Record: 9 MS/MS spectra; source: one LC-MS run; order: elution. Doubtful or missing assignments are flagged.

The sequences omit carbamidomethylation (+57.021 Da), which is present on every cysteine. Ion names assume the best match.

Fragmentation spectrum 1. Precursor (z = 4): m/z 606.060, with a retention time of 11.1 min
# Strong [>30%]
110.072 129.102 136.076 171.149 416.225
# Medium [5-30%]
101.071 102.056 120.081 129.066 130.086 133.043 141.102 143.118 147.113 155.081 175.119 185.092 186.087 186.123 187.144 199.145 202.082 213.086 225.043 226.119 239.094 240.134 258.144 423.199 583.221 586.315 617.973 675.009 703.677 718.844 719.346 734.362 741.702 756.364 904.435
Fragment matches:
mz,ion
175.119,y1 +R
416.225,y4 +PSG
756.364,y7 +PQD
617.973,y18+++
741.702,y22+++
199.145,b2 +VV
171.149,a2
240.134,int SGL-H2O
258.144,int SGL
101.071,Imm-Q
Best match: VVNSGLGASPASRPTRDPQDPSGR
ID confidence: good
Modified residues: none | Cleavages seen: 5 of 23 | Species: Homo sapiens

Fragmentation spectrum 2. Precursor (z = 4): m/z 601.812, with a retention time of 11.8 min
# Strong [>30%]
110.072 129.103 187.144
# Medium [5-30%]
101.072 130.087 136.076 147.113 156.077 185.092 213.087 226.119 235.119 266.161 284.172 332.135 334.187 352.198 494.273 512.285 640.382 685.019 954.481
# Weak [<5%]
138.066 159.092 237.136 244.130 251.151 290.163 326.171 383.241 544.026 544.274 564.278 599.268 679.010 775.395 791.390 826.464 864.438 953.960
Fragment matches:
mz,ion
147.113,y1 +K
284.172,y2 +H
383.241,y3 +V
512.285,y4 +E
640.382,y5 +K
826.464,y6 +W
864.438,y14++
685.019,y17+++ +PDL
352.198,b3 +TLH
564.278,b5 +PD
129.103,y1-H2O
130.087,y1-NH3
266.161,y2-H2O
494.273,y4-H2O
334.187,b3-H2O
187.144,a2
185.092,int PD-CO
213.087,int PD
235.119,int HP
237.136,int VH
244.130,int DK
251.151,int LH
326.171,int PDL
599.268,int PDLGTD
101.072,Imm-Q
110.072,Imm-H
159.092,Imm-W
Best match: TLHPDLGTDKDKEQWKEVHK
ID confidence: good
Modified residues: none | Cleavages seen: 9 of 19 | Species: Homo sapiens

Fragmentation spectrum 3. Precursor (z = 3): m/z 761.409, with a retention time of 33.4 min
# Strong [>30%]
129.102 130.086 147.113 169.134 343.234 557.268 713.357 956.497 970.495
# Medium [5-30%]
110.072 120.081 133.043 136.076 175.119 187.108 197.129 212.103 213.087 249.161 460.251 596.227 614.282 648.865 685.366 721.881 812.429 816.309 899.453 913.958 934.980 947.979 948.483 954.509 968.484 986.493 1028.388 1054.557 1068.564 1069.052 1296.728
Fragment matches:
mz,ion
147.113,y1 +K
343.234,y3 +PV
1296.728,y12
648.865,y12++
557.268,b5
614.282,b6 +G
713.357,b7 +V
812.429,b8 +V
899.453,b9 +S
986.493,b10 +S
913.958,b18++
970.495,b19++ +L
1068.564,b21++ +PV
129.102,y1-H2O
130.086,y1-NH3
1054.557,y21-H2O++
968.484,b10-H2O
685.366,a7
169.134,int PV-CO
187.108,int VS
197.129,int PV
212.103,int PN
Best match: RPTSN(deam)GVVSSPNSTSRPTLPVK
ID confidence: good
Modified residues: deamidation on N5 | Cleavages seen: 9 of 21 | Species: Homo sapiens

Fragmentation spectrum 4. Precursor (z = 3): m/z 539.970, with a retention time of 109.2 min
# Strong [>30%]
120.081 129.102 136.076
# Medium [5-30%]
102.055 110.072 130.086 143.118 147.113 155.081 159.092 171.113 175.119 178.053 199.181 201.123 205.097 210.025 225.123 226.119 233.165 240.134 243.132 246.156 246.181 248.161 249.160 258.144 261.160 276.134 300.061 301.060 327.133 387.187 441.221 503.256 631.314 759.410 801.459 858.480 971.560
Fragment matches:
mz,ion
175.119,y1 +R
246.156,y2 +A
503.256,y5 +GAE
631.314,y6 +Q
759.410,y7 +K
858.480,y8 +V
971.560,y9 +L
261.160,b2 +FL
233.165,a2
240.134,int LSG-H2O
258.144,int LSG
387.187,int SGLE
102.055,Imm-E
120.081,Imm-F
Best match: FLSGLELVKQGAEAR
ID confidence: firm
Modified residues: none | Cleavages seen: 8 of 14 | Species: Homo sapiens

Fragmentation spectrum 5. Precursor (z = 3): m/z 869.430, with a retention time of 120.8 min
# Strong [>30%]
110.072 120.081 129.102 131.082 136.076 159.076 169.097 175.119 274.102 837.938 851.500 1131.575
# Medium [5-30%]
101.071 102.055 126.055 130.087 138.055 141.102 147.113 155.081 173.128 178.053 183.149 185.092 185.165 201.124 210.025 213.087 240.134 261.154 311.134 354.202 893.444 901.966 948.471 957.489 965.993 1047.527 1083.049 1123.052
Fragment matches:
mz,ion
175.119,y1 +R
837.938,y14++
901.966,y15++ +Q
965.993,y16++ +Q
1047.527,y17++ +Y
1083.049,y18++ +A
1131.575,y19++ +P
159.076,b2 +SA
274.102,b3 +D
893.444,y15-NH3++
957.489,y16-NH3++
1123.052,y19-NH3++
131.082,a2
141.102,int AP-CO
169.097,int AP
240.134,int APA
101.071,Imm-Q
102.055,Imm-E
136.076,Imm-Y
Best match: SADAPAYQQGQNQLYNELNLGRR
ID confidence: good
Modified residues: none | Cleavages seen: 9 of 22 | Species: Homo sapiens

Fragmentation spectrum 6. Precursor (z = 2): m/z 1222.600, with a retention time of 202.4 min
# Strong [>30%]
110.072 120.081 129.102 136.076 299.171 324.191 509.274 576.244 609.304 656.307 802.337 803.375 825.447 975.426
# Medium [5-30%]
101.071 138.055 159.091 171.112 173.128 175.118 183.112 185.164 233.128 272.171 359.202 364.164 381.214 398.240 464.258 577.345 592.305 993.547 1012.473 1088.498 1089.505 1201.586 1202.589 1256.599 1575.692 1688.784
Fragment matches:
mz,ion
175.118,y1 +R
272.171,y2 +P
359.202,y3 +S
609.304,y5 +SY
803.375,y7 +GH
975.426,y9 +GD
1088.498,y10 +L
1201.586,y11 +L
398.240,b4
324.191,b3-NH3
381.214,b4-NH3
509.274,b5-NH3
101.071,a1
299.171,int LGQ
110.072,Imm-H
136.076,Imm-Y
1089.505,y10 isotope
1202.589,y11 isotope
Best match: QVLGQMVIDEELLGDGHSYSPR with an M+1 precursor
ID confidence: good
Modified residues: none | Cleavages seen: 9 of 21 | Species: Homo sapiens

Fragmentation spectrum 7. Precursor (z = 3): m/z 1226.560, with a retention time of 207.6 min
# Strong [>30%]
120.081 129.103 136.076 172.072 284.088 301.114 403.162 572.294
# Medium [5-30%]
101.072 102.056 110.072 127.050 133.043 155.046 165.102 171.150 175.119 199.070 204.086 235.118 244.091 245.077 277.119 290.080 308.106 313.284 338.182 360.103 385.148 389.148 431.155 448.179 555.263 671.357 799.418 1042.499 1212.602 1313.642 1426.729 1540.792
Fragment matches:
mz,ion
175.119,y1 +R
338.182,y2 +Y
572.294,y4 +PH
671.357,y5 +V
799.418,y6 +Q
1042.499,y8 +NE
1212.602,y10 +GL
1313.642,y11 +T
1426.729,y12 +L
1540.792,y13 +N
172.072,b2 +GN
301.114,b3 +E
448.179,b4 +F
555.263,y4-NH3
155.046,b2-NH3
284.088,b3-NH3
431.155,b4-NH3
235.118,int PH
244.091,int NE
245.077,int DE
277.119,int EF
290.080,int CE
308.106,int FC
360.103,int DED
389.148,int CEV
101.072,Imm-Q
102.056,Imm-E
110.072,Imm-H
120.081,Imm-F
133.043,Imm-C(cam)
136.076,Imm-Y
Best match: GNEFFCEVDEDYIQDKFNLTGLNEQVPHYR with an M+1 precursor
ID confidence: good
Modified residues: only the fixed ones | Cleavages seen: 13 of 29 | Species: Homo sapiens

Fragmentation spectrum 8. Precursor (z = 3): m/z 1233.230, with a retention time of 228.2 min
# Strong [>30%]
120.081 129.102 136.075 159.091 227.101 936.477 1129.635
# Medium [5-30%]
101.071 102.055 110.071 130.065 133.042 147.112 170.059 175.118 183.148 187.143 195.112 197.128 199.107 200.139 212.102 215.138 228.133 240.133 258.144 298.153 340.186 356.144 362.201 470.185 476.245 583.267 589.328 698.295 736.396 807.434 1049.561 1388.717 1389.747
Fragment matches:
mz,ion
147.112,y1 +K
362.201,y3 +SQ
476.245,y4 +N
589.328,y5 +L
736.396,y6 +F
807.434,y7 +A
936.477,y8 +E
1049.561,y9 +I
129.102,y1-H2O
258.144,y2-NH3
298.153,b2-NH3
340.186,int PEL
356.144,int EPE
470.185,int PEEN
583.267,int PEENL
698.295,int PEENLD
101.071,Imm-Q
102.055,Imm-E
120.081,Imm-F
133.042,Imm-C(cam)
159.091,Imm-W
Best match: WKGFTDADNTWEPEENLDCPELIEAFLNSQK with an M+1 precursor
ID confidence: speculative
Alternatives: WKGFTDADNTWEPEEN(deam)LDCPELIEAFLNSQK (speculative); WKGFTDADN(deam)TWEPEENLDCPELIEAFLNSQK (speculative)
Species: Homo sapiens

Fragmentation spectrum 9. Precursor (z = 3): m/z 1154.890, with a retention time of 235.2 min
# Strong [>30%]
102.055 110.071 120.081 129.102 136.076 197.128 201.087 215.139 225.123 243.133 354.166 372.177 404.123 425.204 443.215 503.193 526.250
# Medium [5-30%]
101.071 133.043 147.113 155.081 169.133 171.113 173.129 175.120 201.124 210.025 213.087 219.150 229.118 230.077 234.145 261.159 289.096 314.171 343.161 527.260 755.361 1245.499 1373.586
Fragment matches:
mz,ion
147.113,y1 +K
234.145,y2 +S
526.250,y4 +YE
755.361,y6 +TQ
1245.499,y10
1373.586,y11 +K
243.133,b2 +EL
372.177,b3 +E
443.215,b4 +A
129.102,y1-H2O
225.123,b2-H2O
354.166,b3-H2O
425.204,b4-H2O
102.055,a1
215.139,a2
171.113,int AV
173.129,int LS-CO
201.087,int EA
201.124,int LS
229.118,int LD
230.077,int DN
289.096,int CQ
314.171,int LEA
343.161,int QDV
404.123,int CQD
503.193,int VCQD
101.071,Imm-Q
133.043,Imm-C(cam)
136.076,Imm-Y
Best match: ELEAVCQDVLSLLDNYLIKNCSETQYESK with an M+1 precursor
ID confidence: good
Modified residues: only the fixed ones | Cleavages seen: 9 of 28 | Species: Homo sapiens

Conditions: The sample derives from Homo sapiens. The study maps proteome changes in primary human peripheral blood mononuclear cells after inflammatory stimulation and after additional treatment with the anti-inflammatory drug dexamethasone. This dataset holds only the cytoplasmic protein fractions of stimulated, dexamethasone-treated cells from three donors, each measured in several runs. Sample details: material: peripheral blood mononuclear cells; treatment: inflammatory stimulation plus dexamethasone; extract: cytoplasmic proteins. The sample was digested using trypsin. Precursors were fragmented using HCD.